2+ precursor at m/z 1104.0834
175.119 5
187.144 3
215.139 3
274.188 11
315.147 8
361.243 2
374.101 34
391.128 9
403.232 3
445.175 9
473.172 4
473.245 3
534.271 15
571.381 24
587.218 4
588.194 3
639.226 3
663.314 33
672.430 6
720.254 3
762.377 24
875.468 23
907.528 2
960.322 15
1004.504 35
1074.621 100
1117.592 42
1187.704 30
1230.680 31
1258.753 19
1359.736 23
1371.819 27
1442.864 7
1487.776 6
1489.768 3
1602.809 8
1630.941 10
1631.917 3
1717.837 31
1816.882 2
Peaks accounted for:
| m/z | ion |
|---|---|
| 315.15 | b3 |
| 361.24 | y3 |
| 571.38 | y5 |
| 672.43 | y6 |
| 1074.62 | y10 |
| 1187.70 | y11 |
| 1258.75 | y12 |
| 1371.82 | y13 |
| 1442.86 | y14 |
| 1630.94 | y16 |
Peptide call: WAGMMSTALALPASFTPLTLK [98%]
Modifications: none
Chemical formula: C102H163N23O27S2
Monoisotopic mass: 2206.1530 Da
Share of listed intensity explained: 37%
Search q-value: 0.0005
Probable second peptide in the scan: QDM(+15.99)VDDQELLELVEMEVR, charge 2, m/z 1104.01; its peaks: y1 175.12, y2 274.19, b3 391.13, y3 403.23, y4 534.27, y5 663.31, b6 720.25, y6 762.38, y7 875.47, y8 1004.50, y9 1117.59, y10 1230.68, y12 1487.78, y13 1602.81, y14 1717.84

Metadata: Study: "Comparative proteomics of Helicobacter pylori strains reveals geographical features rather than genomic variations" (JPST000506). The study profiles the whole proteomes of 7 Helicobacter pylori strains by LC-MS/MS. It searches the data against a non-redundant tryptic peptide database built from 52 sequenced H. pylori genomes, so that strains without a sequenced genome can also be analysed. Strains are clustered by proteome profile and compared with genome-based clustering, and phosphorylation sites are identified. Protein cleavage by trypsin.